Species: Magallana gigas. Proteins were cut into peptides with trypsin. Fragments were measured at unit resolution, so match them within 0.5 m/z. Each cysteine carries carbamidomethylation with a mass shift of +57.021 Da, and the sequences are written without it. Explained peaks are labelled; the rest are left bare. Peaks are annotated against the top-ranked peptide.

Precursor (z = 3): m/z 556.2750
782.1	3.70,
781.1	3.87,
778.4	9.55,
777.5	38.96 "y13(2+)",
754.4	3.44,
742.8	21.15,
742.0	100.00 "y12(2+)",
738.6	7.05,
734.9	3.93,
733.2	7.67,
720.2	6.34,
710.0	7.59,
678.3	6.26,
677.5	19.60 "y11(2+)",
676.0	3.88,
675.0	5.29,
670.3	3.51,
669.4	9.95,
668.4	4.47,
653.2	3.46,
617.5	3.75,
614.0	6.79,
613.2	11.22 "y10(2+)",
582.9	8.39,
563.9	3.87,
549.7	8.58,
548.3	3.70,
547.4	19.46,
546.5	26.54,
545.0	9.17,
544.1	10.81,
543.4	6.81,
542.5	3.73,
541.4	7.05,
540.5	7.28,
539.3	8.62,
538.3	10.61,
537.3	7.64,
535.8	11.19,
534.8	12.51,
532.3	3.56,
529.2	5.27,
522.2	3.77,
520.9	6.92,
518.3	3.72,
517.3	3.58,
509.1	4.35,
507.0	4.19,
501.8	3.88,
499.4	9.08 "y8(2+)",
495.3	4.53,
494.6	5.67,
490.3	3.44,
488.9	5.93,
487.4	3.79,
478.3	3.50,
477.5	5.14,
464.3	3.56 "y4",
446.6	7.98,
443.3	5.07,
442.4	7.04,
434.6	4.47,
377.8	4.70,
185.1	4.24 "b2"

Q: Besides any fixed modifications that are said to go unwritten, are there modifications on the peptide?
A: Yes, the peptide bears oxidation on M11.

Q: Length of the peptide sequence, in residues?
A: Residue count: 14.

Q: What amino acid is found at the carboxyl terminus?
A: Lysine (K).

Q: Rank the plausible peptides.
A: LAEQVERFDDM(+15.99)VAK (99%)

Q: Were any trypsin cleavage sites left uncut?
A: The peptide has 1, after R7.

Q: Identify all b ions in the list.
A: b2.

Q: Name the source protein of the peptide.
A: 14-3-3 protein gamma (CGI_10012556, K1PPQ1), residues 13 to 26 (other genes whose proteins hold it: 1).

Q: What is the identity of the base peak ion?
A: At m/z 742.0 the ion is y12(2+), which denotes the last 12 residues (EQVERFDDMVAK), charge 2+.